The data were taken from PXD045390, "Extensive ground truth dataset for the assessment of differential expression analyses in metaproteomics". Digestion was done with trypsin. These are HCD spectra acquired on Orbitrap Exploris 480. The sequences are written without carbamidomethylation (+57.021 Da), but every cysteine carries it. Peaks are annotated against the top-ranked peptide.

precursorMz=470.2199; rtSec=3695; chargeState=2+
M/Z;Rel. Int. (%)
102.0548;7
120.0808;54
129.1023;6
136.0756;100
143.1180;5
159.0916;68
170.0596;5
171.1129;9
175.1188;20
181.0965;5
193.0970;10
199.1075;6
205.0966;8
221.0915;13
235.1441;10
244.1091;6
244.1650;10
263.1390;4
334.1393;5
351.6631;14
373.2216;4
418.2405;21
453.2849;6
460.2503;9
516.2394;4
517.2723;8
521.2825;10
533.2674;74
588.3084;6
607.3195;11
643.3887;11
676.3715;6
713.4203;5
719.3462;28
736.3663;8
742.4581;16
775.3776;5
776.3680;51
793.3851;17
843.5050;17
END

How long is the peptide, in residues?
Residue count: 8.

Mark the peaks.
y1 +R 175.1188
y5 533.2674
y6 +W 719.3462
y7 +G 776.3680
b2 +YG 221.0915
y5-NH3 516.2394
y6-NH3++ 351.6631
a2 193.0970
internal GW 244.1091
E immonium 102.0548
Y immonium 136.0756
W immonium 159.0916

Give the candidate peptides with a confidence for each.
* YGWGEATR [95%]
Apparently also in the isolation window: FGEFSPTR, 2+, precursor 470.73. Ions: b2 205.0966, b3 334.1393, y3 373.2216, y4 460.2503, y5 607.3195, y6 736.3663, y7 793.3851